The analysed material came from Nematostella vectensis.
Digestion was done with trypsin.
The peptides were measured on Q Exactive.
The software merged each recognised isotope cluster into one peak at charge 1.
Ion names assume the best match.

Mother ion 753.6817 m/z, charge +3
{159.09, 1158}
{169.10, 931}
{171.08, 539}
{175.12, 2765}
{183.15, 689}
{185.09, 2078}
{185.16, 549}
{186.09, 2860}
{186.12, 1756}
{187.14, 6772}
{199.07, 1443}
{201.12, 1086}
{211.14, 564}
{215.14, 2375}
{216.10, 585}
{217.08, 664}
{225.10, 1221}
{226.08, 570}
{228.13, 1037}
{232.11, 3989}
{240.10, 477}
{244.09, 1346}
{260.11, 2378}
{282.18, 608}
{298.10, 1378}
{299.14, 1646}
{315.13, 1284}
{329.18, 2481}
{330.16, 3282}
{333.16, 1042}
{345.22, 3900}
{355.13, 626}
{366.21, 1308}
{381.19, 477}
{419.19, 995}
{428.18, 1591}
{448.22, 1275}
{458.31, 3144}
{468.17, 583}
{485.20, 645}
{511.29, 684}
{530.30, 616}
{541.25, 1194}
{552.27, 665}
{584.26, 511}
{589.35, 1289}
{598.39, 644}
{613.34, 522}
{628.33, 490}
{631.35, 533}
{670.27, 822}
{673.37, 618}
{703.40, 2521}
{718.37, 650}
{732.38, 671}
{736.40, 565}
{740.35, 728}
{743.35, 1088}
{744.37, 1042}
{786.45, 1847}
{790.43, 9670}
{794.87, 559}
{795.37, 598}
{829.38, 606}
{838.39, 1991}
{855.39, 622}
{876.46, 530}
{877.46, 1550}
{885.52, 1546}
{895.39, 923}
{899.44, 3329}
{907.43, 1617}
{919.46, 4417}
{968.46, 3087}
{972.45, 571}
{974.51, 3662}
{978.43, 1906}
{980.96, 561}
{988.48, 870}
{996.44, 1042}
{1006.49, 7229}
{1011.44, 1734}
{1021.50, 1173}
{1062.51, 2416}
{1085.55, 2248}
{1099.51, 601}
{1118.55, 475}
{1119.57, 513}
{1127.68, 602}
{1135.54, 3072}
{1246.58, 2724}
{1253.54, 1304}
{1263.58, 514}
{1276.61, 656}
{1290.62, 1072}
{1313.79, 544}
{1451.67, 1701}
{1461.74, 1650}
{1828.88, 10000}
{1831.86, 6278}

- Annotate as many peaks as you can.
  175.12 y_1 +R | 345.22 y_3 +GL | 458.31 y_4 +L | 589.35 y_5 +M | 703.40 y_6 +N | 790.43 y_7 +S | 919.46 y_8 +E | 1006.49 y_9 +S | 1135.54 y_10 +E | 1263.58 y_11 +Q | 1451.67 y_13 +ST | 794.87 y_14^2 +H | 838.39 y_15^2 +S | 1831.86 y_17 +GV | 980.96 y_18^2 +E | 185.09 b_2 +(ac)-AA | 299.14 b_3 +N | 428.18 b_4 +E | 485.20 b_5 +G | 584.26 b_6 +V | 895.39 b_9 +SHS | 996.44 b_10 +T | 1253.54 b_12 +QE | 988.48 y_9-H2O | 1246.58 y_11-NH3 | 829.38 y_15-H2O^2 | 907.43 y_17-H2O^2 | 972.45 y_18-NH3^2 | 468.17 b_5-NH3 | 978.43 b_10-H2O | 186.09 internal AN | 199.07 internal ES-H2O | 216.10 internal NE-CO | 217.08 internal ES | 225.10 internal SH | 226.08 internal NE-H2O | 244.09 internal NE | 315.13 internal ANE | 381.19 internal GVSH | 795.37 y_14^2 iso1

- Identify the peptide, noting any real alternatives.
  (ac)-AANEGVSHSTQESESNMLGLR
Reliability: high

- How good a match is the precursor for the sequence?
  m/z (calc) = 753.6817; error = 0.0 ppm.

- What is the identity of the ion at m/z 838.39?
  mz=838.39; ion=y_15^2; description=the last 15 residues (SHSTQESESNMLGLR), charge 2+

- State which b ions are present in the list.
  b2, b3, b4, b5, b6, b9, b10 and b12.

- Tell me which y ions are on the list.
  y1, y3, y4, y5, y6, y7, y8, y9, y10, y11, y13, y14, y15, y17 and y18.